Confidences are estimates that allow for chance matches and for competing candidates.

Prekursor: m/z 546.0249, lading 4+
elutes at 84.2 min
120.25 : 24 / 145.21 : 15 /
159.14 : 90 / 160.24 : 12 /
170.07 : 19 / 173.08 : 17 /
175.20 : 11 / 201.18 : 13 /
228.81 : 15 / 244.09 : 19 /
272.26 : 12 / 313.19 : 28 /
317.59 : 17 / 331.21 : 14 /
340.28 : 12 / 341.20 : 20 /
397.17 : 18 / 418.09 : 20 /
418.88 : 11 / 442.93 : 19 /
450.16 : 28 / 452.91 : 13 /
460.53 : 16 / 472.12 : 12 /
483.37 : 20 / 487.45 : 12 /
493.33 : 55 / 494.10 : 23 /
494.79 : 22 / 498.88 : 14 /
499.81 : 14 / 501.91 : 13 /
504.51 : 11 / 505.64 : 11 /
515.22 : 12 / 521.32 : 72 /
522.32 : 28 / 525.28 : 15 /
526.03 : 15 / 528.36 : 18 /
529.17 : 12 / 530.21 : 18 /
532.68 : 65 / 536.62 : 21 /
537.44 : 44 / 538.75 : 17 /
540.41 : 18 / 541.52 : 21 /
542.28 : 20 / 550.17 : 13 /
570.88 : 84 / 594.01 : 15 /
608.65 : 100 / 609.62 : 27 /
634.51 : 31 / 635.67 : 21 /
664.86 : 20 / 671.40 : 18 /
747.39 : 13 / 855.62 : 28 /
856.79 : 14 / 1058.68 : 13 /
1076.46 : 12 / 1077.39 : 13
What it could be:
1) N(+0.98)GWLDGDRAMTESLLAFKR [0.95]
Modifications: deamidation on N1
Theoretical neutral mass: 2180.0684 Da
Precursor error: +0.9 ppm
Intensity explained: 43%
From protein: Delta-aminolevulinic acid dehydratase (hemB, A0AAX3WFN2)
Protein positions: 311-329
Protein's organism: Methylorubrum extorquens
Residues the ladder does not order: N1-G2, D5-S13, F17-K18
Fragment annotation: 120.25 immonium F, 159.14 immonium W, 173.08 b2, 175.20 y1, 331.21 a3, 341.20 b3-H2O, 450.16 y3, 472.12 b4, 521.32 y4, 522.32 y4 isotope, 532.68 y9^2 or y14^3, 570.88 y15^3, 608.65 y16^3, 634.51 y5, 747.39 y6, 855.62 y15^2

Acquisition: The specimen is from Methylorubrum extorquens PA1. Sample conditions: strain: PA1; material: bacterial cells; setting: in planta (Arabidopsis thaliana phyllosphere). The digesting enzyme was trypsin. The measurements used Orbitrap Fusion as the mass spectrometer and HCD for fragmentation. MS2 resolution: low (0.5 m/z tolerance).